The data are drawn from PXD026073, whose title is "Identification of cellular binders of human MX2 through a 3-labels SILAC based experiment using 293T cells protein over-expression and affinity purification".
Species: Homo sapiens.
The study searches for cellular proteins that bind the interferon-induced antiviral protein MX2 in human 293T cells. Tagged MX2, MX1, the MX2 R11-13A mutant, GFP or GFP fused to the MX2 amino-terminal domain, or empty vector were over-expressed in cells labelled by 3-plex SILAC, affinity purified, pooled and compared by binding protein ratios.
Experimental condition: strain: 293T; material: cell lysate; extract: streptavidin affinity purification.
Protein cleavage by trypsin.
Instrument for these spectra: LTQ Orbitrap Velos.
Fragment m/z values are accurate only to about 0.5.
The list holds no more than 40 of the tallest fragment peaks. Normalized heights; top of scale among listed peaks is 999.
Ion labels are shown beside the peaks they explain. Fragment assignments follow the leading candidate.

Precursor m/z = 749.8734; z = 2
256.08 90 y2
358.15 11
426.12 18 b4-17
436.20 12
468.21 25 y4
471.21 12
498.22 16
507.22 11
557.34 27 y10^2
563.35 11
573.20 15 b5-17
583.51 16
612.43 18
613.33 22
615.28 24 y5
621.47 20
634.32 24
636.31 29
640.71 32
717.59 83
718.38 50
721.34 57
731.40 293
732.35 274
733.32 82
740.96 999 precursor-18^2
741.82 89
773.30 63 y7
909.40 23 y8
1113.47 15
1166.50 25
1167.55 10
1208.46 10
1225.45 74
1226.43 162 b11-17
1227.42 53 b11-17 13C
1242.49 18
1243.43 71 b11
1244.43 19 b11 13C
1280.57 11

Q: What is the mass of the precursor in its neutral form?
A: With 1.00728 as the proton mass, (m/z − 1.00728) × 2 = 1497.732 Da.

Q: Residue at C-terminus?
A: Arginine, written R.

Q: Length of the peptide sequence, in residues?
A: 13 residues in total.

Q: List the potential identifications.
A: QQEGFK(+8)GTFPDAR(+10), 0.99